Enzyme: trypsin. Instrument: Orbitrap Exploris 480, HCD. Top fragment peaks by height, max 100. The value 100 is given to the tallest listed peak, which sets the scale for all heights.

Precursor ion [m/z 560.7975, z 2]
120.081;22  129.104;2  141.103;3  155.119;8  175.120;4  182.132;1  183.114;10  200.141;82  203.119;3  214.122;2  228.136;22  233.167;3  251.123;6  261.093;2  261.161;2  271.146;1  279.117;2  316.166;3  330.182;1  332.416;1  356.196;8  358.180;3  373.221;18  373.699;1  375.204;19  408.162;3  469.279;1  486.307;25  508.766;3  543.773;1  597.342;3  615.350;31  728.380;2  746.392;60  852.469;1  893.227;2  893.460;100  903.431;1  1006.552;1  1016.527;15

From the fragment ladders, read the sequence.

Converting the precursor at m/z 560.7975 (2+) to neutral mass gives 1119.580 Da.

y ladder from the C-terminus, baseline water + proton = 19.018:
y1 175.120: +156.102 = R
y3 373.221: +198.101 = maybe P + T; order not shown
y4 486.307: +113.086 = L/I
y5 615.350: +129.043 = E
y6 746.392: +131.042 = M
y7 893.460: +147.068 = F
y8 1006.552: +113.092 = L/I
Last y -> MH+ (whole peptide): 114.04 = N

The b-ion series, read from the N-terminus, with a start of 1.007 (one proton):
b2 228.136: +227.129 = maybe A + R, or L/I + N, or Q + V; order not shown
b3 375.204: +147.068 = F

These steps get as far as NLFMEL(198.101 Da)R, leaving the gaps open. Mass does not tell L from I, so L stands for either.

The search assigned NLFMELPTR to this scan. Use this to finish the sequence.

Gap 198.101 -> PT (198.100)
Calculated mass 1119.575 Da; observed 1119.580 Da.

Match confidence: almost certain
Fragment matches:
  120.08 imm(F)
  175.12 y1+
  200.14 a2+
  228.14 b2+
  233.17 internal LF-CO
  251.12 internal FM-CO
  261.09 internal ME
  261.16 internal LF
  279.12 internal FM
  356.20 y3-NH3+
  358.18 b3-NH3+
  373.22 y3+
  373.70 y6++
  375.20 b3+
  408.16 internal FME
  469.28 y4-NH3+
  486.31 y4+
  597.34 y5-H2O+
  615.35 y5+
  728.38 y6-H2O+
  746.39 y6+
  893.46 y7+
  1006.55 y8+